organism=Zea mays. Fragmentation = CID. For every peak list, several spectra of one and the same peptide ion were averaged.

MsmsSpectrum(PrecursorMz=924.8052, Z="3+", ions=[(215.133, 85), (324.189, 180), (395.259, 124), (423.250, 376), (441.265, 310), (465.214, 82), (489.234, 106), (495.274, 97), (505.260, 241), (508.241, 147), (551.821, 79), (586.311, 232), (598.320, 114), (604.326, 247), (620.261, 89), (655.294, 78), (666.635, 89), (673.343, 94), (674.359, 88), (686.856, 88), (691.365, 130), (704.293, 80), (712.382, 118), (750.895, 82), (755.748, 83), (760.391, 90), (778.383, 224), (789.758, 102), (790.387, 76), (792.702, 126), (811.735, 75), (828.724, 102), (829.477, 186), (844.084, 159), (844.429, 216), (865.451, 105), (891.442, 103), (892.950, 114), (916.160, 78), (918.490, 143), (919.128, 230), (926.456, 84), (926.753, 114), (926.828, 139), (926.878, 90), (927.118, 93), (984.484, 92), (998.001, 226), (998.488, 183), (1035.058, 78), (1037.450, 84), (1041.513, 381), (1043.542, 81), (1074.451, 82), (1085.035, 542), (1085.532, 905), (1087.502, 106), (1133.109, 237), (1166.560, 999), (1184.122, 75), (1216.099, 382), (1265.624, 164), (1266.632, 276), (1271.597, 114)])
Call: ELVVYSSDVDEITADAHVPMLEVIK (prob. 0.90)
PTMs: none; Calculated mass: 2771.3939 Da; Matched intensity: 60%; Order not fixed by the main ion series: E1-L2, D8-I12, T13-V18, P19-K25
Ion assignments:
829.477 → y7
712.382 → y13²⁺
998.001 → y18²⁺
1041.513 → y19²⁺
1085.035 → y20²⁺
1166.560 → y21²⁺
1216.099 → y22²⁺
1265.624 → y23²⁺
844.084 → y23³⁺
441.265 → b4
604.326 → b5
691.365 → b6
778.383 → b7
324.189 → b3-H2O
423.250 → b4-H2O
586.311 → b5-H2O
673.343 → b6-H2O
760.391 → b7-H2O
215.133 → a2
919.128 → p-NH3³⁺
844.429 → y23³⁺+i
998.488 → y18²⁺+i
1085.532 → y20²⁺+i